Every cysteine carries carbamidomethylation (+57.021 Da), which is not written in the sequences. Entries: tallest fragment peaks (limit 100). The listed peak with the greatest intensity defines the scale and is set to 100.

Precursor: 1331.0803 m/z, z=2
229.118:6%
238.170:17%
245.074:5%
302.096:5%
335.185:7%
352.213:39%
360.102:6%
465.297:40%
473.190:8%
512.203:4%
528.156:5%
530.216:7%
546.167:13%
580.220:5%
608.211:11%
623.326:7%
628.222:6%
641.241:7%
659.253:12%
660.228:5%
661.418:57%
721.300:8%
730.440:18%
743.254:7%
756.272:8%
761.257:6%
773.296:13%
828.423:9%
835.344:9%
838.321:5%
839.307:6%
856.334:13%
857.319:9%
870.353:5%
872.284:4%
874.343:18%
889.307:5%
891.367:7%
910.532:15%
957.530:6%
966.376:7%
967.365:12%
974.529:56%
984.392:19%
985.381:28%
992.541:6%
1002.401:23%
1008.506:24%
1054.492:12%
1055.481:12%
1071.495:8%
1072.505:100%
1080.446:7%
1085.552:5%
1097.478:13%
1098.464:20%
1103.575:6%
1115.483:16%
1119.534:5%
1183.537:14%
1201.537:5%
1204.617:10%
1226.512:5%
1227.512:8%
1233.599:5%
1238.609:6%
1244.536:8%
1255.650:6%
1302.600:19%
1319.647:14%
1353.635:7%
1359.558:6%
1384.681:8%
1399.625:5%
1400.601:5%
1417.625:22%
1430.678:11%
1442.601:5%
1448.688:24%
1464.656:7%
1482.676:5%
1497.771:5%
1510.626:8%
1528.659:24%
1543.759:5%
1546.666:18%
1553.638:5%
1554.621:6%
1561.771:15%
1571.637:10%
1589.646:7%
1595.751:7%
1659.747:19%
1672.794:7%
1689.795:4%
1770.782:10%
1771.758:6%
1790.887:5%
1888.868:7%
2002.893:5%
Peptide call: IDEDGENTQIEDTEPM(+15.99)S(+79.97)PVLNSK(+4.03) (secure)
PTMs: oxidation on M16, phosphorylation on S17 and a SILAC label on K23; Elemental formula: C105H166[2H]4N27O49PS; Mass error: +4.1 ppm; Intensity explained: 77%; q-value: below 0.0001; Species: Homo sapiens; Residues whose order the peaks leave open: I1-D2, E3-D4, P15-M16, P18-V19, S22-K23
Marked peaks:
229.118 b2
238.170 y2
302.096 int(EDG)
335.185 y3-NH3
352.213 y3
360.102 int(DED)
465.297 y4
473.190 b4
512.203 b5-H2O
530.216 b5
641.241 b6-H2O
659.253 b6
661.418 y6
721.300 int(PM(+15.99)S(+79.97)PVL)
730.440 y7-H3PO4
756.272 b7-NH3
773.296 b7
828.423 y7
856.334 b8-H2O
857.319 b8-NH3
874.343 b8
974.529 y9-H3PO4
984.392 b9-H2O
985.381 b9-NH3
1002.401 b9
1008.506 y9-CH4SO
1054.492 y9-H2O
1055.481 y9-NH3
1072.505 y9
1097.478 b10-H2O
1098.464 b10-NH3
1103.575 y10-H3PO4
1115.483 b10
1183.537 y10-H2O
1201.537 y10
1204.617 y11-H3PO4
1226.512 b11-H2O
1227.512 b11-NH3
1244.536 b11
1302.600 y11
1319.647 y12-H3PO4
1359.558 b12
1399.625 y12-H2O
1400.601 y12-NH3
1417.625 y12
1442.601 b13-H2O
1448.688 y13-H3PO4
1482.676 y13-CH4SO
1528.659 y13-H2O
1546.666 y13
1561.771 y14-H3PO4
1571.637 b14-H2O
1589.646 b14
1595.751 y14-CH4SO
1659.747 y14
1770.782 y15-NH3
1790.887 y16-H3PO4
1888.868 y16
2002.893 y17

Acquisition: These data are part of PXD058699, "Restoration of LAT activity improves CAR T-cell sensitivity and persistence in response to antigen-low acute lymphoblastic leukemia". Sample organism: Homo sapiens. Recorded for this sample: strain: Jurkat (CD22BBz CAR clone) co-incubated with NALM6; material: cells; time: 15 min co-incubation; extract: phosphopeptides (TiO2 and Fe-NTA enrichment); fraction: high pH fraction 5. enzyme=trypsin. Instrument: Q Exactive HF-X (fragmentation by HCD).